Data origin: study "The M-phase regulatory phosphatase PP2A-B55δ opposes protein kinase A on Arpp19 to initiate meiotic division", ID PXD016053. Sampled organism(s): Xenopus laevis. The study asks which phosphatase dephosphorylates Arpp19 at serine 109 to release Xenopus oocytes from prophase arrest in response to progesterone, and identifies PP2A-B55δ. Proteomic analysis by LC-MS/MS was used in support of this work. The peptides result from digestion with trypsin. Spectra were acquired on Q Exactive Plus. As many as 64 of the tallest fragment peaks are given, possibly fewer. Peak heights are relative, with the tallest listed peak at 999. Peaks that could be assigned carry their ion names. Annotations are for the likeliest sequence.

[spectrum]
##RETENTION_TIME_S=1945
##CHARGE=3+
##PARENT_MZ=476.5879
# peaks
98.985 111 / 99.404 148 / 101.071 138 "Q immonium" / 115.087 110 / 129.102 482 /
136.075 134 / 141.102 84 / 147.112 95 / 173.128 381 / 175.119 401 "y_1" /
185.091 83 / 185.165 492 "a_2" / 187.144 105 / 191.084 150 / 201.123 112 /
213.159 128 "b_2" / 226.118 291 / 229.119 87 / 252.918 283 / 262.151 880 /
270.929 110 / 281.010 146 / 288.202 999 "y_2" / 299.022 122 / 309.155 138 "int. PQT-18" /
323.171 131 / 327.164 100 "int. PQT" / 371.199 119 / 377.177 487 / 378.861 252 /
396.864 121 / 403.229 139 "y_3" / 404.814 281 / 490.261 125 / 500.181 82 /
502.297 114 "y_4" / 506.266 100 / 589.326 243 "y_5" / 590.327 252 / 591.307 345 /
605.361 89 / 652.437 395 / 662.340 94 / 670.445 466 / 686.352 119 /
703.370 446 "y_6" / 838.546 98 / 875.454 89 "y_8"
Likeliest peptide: VIDPQTANSVDLR
ID confidence: 99%
Modified residues: none
Molecular formula: C60H102N18O22
Calculated mass: 1426.7416 Da
Precursor error: +0.2 ppm
Explained intensity: 31%
Backbone bonds with an ion: 8 of 12
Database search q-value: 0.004
Order not fixed by the main ion series: V1-I2, D3-Q5, T6-A7